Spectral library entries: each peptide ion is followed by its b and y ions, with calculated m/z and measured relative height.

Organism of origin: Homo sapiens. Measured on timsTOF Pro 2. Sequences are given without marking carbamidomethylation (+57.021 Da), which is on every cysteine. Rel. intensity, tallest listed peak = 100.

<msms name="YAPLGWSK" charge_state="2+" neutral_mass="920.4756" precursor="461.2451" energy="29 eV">
<mz>234.145 235.108 420.224 477.246 590.330 687.382 758.420</mz>
<rel_int>41 44 33 84 100 71 45</rel_int>
<ion>"y2" "b2" "y3" "y4" "y5" "y6" "y7"</ion>
</msms>

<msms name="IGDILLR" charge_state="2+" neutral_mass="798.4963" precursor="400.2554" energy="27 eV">
<mz>286.140 288.203 401.287 514.371 629.398 686.420</mz>
<rel_int>8 10 88 35 84 100</rel_int>
<ion>"b3" "y2" "y3" "y4" "y5" "y6"</ion>
</msms>

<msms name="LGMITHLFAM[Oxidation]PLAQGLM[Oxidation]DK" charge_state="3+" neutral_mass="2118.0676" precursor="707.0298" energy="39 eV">
<mz>494.760 579.281 671.357 706.875 799.415 909.468 974.988 984.534 988.513</mz>
<rel_int>70 93 32 76 73 96 17 48 100</rel_int>
<ion>"y9 2+" "y5" "b12 2+" "b13 2+" "b15 2+" "y16 2+" "y17 2+" "b9" "y9"</ion>
</msms>

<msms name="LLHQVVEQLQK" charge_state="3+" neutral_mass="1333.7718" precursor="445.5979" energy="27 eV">
<mz>275.171 364.234 492.293 516.314 554.809 591.361 645.357 690.430 744.425 947.531 971.552</mz>
<rel_int>51 100 42 62 75 56 87 40 58 50 98</rel_int>
<ion>"y2" "b3" "b4" "y4" "y9 2+" "b5" "y5" "b6" "y6" "b8" "y8"</ion>
</msms>

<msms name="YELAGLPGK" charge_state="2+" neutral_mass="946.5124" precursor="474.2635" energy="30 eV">
<mz>293.113 301.187 406.197 471.293 542.330 655.414 784.456</mz>
<rel_int>62 100 59 53 24 46 61</rel_int>
<ion>"b2" "y3" "b3" "y5" "y6" "y7" "y8"</ion>
</msms>

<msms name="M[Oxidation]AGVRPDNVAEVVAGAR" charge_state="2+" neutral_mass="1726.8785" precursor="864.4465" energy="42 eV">
<mz>473.283 531.271 572.352 701.394 743.350 857.393 956.462 985.543 1197.622</mz>
<rel_int>99 74 100 47 96 59 35 43 35</rel_int>
<ion>"y5" "b5" "y6" "y7" "b7" "b8" "b9" "y10" "y12"</ion>
</msms>

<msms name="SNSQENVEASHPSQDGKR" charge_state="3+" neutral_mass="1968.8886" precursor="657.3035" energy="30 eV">
<mz>289.114 417.173 606.292 712.847 777.369 787.406 841.398 884.914 924.465 1310.645</mz>
<rel_int>42 62 100 82 66 94 61 92 50 44</rel_int>
<ion>"b3" "b4" "y11 2+" "y13 2+" "y14 2+" "y7" "y15 2+" "y16 2+" "y8" "y12"</ion>
</msms>

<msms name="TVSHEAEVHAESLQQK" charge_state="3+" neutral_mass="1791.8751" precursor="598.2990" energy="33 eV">
<mz>403.230 470.746 495.736 516.314 520.280 531.254 554.257 595.775 603.346 625.294 639.292 695.833 732.389 753.371 754.337 759.863 796.887 803.426 853.405 940.485 1039.553 1168.596 1239.633 1368.675</mz>
<rel_int>18 68 52 46 100 9 16 29 33 36 31 33 39 25 42 49 25 32 71 25 23 21 16 21</rel_int>
<ion>"y3" "y8 2+" "b9 2+" "y4" "y9 2+" "b10 2+" "b5" "b11 2+" "y5" "b6" "b12 2+" "b13 2+" "y6" "y13 2+" "b7" "b14 2+" "y14 2+" "y7" "b8" "y8" "y9" "y10" "y11" "y12"</ion>
</msms>

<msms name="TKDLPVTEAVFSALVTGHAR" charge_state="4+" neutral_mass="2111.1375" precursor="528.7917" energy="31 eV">
<mz>345.177 377.222 456.257 458.261 529.791 541.284 555.314 579.325 640.353 654.382 753.437 824.474 884.491 911.506 1058.574</mz>
<rel_int>80 98 49 96 100 58 57 96 64 49 77 77 29 73 38</rel_int>
<ion>"b3" "y7 2+" "y9 2+" "b4" "y10 2+" "y5" "b5" "y11 2+" "y6" "b6" "y7" "y8" "y17 2+" "y9" "y10"</ion>
</msms>

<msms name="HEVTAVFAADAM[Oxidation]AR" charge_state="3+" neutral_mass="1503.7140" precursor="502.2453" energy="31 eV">
<mz>246.156 267.109 290.131 366.177 393.191 464.229 467.225 538.262 570.279 579.255 630.290 637.330 650.293 721.330 784.399 855.436 868.398</mz>
<rel_int>54 51 36 44 44 29 81 64 33 27 20 34 100 81 32 23 25</rel_int>
<ion>"y2" "b2" "y5 2+" "b3" "y3" "y4" "b4" "b5" "y11 2+" "y5" "b12 2+" "b6" "y6" "y7" "b7" "b8" "y8"</ion>
</msms>

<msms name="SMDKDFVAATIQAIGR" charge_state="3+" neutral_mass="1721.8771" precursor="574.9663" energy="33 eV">
<mz>334.107 345.224 416.262 462.202 544.320 577.229 590.289 657.404 724.297 758.452 818.430 823.365 829.489 894.403 900.526 965.440 1066.487</mz>
<rel_int>37 30 47 29 100 54 12 64 33 24 9 34 53 82 27 26 23</rel_int>
<ion>"b3" "y3" "y4" "b4" "y5" "b5" "b11 2+" "y6" "b6" "y7" "y15 2+" "b7" "y8" "b8" "y9" "b9" "b10"</ion>
</msms>

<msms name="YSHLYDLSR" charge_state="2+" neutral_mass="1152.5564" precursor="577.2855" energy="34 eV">
<mz>251.103 490.262 501.246 653.325 766.409 903.468 990.500</mz>
<rel_int>11 34 31 100 62 49 32</rel_int>
<ion>"b2" "y4" "b4" "y5" "y6" "y7" "y8"</ion>
</msms>

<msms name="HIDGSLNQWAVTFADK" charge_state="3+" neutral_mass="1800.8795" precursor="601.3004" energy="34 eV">
<mz>366.177 480.245 510.231 526.251 581.293 623.315 680.361 737.358 751.398 865.416 937.478 1051.496</mz>
<rel_int>69 62 61 32 45 72 41 40 100 38 40 19</rel_int>
<ion>"b3" "y4" "b5" "b9 2+" "y5" "b6" "y6" "b7" "y7" "b8" "y8" "b9"</ion>
</msms>

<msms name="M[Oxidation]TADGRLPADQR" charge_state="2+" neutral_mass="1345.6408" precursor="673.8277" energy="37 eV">
<mz>303.178 586.294 648.277 1044.478 1172.536</mz>
<rel_int>100 85 47 51 35</rel_int>
<ion>"y2" "y5" "b6" "b10" "b11"</ion>
</msms>